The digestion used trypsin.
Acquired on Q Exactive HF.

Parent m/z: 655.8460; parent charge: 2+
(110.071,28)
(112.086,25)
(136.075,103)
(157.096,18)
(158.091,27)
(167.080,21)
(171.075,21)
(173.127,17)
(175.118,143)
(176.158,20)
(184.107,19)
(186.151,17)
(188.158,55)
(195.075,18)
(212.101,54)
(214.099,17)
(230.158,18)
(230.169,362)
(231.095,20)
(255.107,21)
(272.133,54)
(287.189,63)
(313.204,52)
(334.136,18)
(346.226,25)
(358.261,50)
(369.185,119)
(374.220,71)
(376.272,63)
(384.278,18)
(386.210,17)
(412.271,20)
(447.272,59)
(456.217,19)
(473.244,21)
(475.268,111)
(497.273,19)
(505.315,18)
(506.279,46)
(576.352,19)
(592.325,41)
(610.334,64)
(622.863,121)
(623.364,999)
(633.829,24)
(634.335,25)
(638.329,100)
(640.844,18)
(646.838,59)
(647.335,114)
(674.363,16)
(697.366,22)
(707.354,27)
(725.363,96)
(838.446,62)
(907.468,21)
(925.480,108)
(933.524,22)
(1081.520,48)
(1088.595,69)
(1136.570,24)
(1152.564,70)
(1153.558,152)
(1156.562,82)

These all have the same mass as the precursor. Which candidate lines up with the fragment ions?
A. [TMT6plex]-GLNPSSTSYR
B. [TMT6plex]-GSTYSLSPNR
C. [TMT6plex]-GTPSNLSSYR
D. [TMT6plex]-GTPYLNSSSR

Best fit: B
Match counts for b and y ions: 4 for A, 11 for B, 3 for C and 3 for D.

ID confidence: near certain, 99%
Explained peaks:
112.086,imm. R-NH3
136.075,imm. Y
158.091,y1-NH3
175.118,y1
230.169,tag ion
272.133,y2-NH3
287.189,b1
346.226,a2
369.185,y3-NH3
374.220,b2
386.210,y3
447.272,a3
456.217,y4-NH3
473.244,y4
475.268,b3
610.334,a4
638.329,b4
646.838,precursor-H2O^2
647.335,precursor-NH3^2
697.366,a5
707.354,b5-H2O
725.363,b5
838.446,b6
907.468,b7-H2O
925.480,b7
1136.570,b9